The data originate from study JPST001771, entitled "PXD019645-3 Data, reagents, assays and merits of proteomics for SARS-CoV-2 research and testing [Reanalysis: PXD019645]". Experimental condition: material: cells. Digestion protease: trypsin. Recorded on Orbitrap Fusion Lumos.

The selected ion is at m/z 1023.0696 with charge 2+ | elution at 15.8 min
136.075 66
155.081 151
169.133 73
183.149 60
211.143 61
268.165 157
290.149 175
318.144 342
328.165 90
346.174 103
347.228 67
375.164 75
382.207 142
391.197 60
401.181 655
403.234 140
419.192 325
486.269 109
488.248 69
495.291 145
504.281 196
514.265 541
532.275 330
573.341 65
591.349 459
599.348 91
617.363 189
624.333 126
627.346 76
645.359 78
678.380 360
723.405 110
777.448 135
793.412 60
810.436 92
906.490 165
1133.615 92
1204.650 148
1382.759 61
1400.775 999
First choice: IPGYTIPVANIEVSPFTVK, probability 99%
Modified residues: none; Elemental formula: C97H153N21O27; Calculated monoisotopic mass: 2044.1245 Da; Precursor mass error: +0.1 ppm; Observed mass: 2044.125 Da; Order not shown by the fragments: I1-P2, Y4-T5, P7-V8, N10-I11, P15-F16, T17-K19
Assigned peaks:
imm(Y) 136.075
int. PG 155.081
a2 183.149
b2 211.143
b3 268.165
int. PGY 318.144
int. PFT-H2O 328.165
int. PFT 346.174
y3 347.228
int. PVAN 382.207
int. PGYT 419.192
int. PVANI 495.291
a5 504.281
b5-H2O 514.265
b5 532.275
y5-H2O 573.341
y5 591.349
a6 617.363
int. PVANIE 624.333
b6-H2O 627.346
b6 645.359
y6 678.380
y7 777.448
y8 906.490
y10 1133.615
y11 1204.650
y13-H2O 1382.759
y13 1400.775